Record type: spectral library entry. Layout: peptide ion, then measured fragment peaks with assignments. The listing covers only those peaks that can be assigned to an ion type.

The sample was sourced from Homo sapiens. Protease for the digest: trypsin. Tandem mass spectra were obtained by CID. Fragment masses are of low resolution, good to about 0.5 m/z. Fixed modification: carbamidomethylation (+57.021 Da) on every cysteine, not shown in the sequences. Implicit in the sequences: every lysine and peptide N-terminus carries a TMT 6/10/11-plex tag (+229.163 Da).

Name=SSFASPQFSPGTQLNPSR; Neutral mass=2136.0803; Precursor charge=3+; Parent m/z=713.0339
m/z I Ion
585.0 100 b9(2+)
485.5 92 y9(2+)
969.5 71 y9
359.2 59 y3
890.4 51 b15(2+)
473.2 42 y4
832.9 39 b14(2+)
1168.6 37 b9
622.3 36 b4
881.4 32 b15-H2O(2+) or b15-NH3(2+)
1169.7 31 b9 M+1
586.3 27 y5
691.3 22 b5-H2O
934.4 21 b7
1056.5 16 y10
360.2 16 y3 M+1
1081.5 15 b8
623.3 15 b4 M+1
575.8 15 b9-H2O(2+)
1057.5 13 y10 M+1
935.4 13 b7 M+1
474.2 12 y4 M+1
587.2 9 y5 M+1
872.4 8 y8
951.4 8 y9-H2O
602.2 8 y11(2+)
551.3 7 b3
692.4 7 b5-H2O M+1
873.4 6 y8 M+1
Confidence in the match: very high